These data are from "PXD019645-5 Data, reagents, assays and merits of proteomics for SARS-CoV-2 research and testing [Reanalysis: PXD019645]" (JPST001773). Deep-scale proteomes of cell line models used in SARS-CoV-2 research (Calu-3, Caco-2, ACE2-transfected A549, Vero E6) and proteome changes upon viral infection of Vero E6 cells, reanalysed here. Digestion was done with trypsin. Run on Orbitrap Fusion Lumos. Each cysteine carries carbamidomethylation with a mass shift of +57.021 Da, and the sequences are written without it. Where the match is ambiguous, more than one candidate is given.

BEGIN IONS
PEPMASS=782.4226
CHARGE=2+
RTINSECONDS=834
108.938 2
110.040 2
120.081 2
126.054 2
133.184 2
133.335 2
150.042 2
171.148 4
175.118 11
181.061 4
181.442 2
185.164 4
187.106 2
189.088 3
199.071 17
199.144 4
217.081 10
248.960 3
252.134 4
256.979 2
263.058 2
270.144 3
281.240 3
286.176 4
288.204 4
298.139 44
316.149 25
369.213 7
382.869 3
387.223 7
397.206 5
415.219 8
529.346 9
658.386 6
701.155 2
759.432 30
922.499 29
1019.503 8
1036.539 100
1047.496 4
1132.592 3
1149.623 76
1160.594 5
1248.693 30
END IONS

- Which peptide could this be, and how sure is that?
  ESVVINYTEQLLR
Certainty: 0.99
Runners-up: none in contention

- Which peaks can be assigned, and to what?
  175.118 y1; 288.204 y2; 529.346 y4; 658.386 y5; 759.432 y6; 922.499 y7; 1036.539 y8; 1149.623 y9; 1248.693 y10; 217.081 b2; 316.149 b3; 415.219 b4; 1132.592 y9-NH3; 199.071 b2-H2O; 298.139 b3-H2O; 397.206 b4-H2O; 189.088 a2; 387.223 a4; 171.148 int VV-CO; 187.106 int SV; 199.144 int VV; 286.176 int SVV

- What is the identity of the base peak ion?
  What appears at m/z 1036.539 is y8, namely the last 8 residues (NYTEQLLR), charge 1+.

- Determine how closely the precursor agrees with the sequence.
  The expected m/z is 782.4225, making the error +0.1 ppm.

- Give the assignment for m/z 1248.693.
  At m/z 1248.693 the ion is y10, which denotes the last 10 residues (VINYTEQLLR), charge 1+.